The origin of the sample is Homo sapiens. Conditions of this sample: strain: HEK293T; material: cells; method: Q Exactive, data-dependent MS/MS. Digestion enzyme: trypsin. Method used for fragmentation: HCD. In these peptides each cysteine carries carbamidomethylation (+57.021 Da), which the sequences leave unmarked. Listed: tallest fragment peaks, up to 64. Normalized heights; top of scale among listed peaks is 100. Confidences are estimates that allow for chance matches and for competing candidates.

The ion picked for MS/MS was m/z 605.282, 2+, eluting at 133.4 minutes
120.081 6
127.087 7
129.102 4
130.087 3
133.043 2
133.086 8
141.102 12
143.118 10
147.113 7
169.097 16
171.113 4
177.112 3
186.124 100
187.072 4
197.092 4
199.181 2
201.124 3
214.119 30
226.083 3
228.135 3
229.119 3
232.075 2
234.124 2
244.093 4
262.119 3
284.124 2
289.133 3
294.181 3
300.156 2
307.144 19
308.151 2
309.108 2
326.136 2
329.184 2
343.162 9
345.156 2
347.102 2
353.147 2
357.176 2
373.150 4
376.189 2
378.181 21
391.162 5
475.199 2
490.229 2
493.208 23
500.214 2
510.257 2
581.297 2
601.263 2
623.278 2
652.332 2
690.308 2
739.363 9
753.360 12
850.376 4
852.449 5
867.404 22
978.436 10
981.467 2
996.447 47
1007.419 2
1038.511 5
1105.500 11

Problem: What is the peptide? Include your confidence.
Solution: NVENFLDACK, 0.99

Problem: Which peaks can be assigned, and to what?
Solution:
- 186.124: a2
- 996.447: y8
- 214.119: b2
- 493.208: y4
- 867.404: y7
- 378.181: y3
- 307.144: y2
- 753.360: y6
- 978.436: y8-H2O
- 343.162: b3
- 147.113: y1
- 120.081: imm. F
- 391.162: int. ENF
- 244.093: int. EN
- 187.072: int. DA
- 850.376: y7-NH3
- 373.150: int. ENF-H2O
- 129.102: y1-H2O
- 197.092: b2-NH3
- 229.119: int. VE
- 130.087: y1-NH3
- 262.119: int. NF
- 201.124: int. VE-CO
- 289.133: y2-H2O
- 226.083: int. EN-H2O
- 300.156: int. LDA
- 326.136: b3-NH3
- 133.043: imm. C(cam)
- 475.199: y4-H2O
- 490.229: int. VENF
- 232.075: int. AC
- 376.189: int. FLD
- 347.102: int. DAC
- 234.124: int. NF-CO

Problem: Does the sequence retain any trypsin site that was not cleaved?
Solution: No, none.

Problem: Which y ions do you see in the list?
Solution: y1, y2, y3, y4, y6, y7 and y8.

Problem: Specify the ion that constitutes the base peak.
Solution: m/z 186.124 is identified as a2, representing the first 2 residues (NV), charge 1+, minus CO.